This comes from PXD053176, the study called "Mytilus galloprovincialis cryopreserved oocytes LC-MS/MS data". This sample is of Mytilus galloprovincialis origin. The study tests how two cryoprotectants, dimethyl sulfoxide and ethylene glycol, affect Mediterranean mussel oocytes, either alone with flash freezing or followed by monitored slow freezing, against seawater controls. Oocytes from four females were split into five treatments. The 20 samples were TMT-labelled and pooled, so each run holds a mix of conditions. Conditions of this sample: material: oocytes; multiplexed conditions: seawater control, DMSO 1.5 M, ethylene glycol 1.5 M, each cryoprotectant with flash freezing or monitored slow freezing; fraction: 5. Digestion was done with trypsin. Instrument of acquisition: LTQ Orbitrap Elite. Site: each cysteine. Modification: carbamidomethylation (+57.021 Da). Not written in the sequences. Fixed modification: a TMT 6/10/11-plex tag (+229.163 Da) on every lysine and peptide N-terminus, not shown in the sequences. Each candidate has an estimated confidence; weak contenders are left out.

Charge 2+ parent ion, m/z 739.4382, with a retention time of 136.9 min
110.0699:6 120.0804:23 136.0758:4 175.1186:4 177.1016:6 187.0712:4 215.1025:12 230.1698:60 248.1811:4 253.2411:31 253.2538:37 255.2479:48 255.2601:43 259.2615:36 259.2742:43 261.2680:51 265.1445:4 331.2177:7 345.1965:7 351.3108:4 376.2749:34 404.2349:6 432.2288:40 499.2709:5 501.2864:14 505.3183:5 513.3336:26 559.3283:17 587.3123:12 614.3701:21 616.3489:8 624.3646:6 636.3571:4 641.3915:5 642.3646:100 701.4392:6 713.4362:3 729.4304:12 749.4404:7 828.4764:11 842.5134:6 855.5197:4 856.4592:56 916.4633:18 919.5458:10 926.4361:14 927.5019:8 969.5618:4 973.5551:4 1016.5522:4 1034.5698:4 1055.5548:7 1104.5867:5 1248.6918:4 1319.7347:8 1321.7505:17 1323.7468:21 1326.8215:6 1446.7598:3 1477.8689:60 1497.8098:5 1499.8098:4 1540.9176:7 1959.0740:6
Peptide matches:
* TLDGILMEK [0.90]
Molecular formula: C60[13C]8H118N12[15N]2O19S
Calculated monoisotopic mass: 1476.8627 Da
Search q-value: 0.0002
Protein match: TM2 domain-containing protein (MGAL_10B004097, A0A8B6C017)
Precursor neutral mass: 1476.862 Da
Order taken from the database: none
Annotation:
230.1698  intact tag
331.2177  b1
376.2749  y1
505.3183  y2
559.3283  b3
616.3489  b4
636.3571  y3
701.4392  a5
729.4304  b5
749.4404  y4
842.5134  b6
919.5458  y6
973.5551  b7
1016.5522  y7-18
1034.5698  y7
1477.8689  parent
Another precursor seems to contribute: DSPLVDAAGFVDVDKNTLQHK, 4+, precursor 739.91. Ions: b2 432.2288, y2 513.3336, y3 641.3915, b4 642.3646, y5 855.5197, b6 856.4592, b7 927.5019, y6 969.5618, b9 1055.5548, y7 1326.8215, y9 1540.9176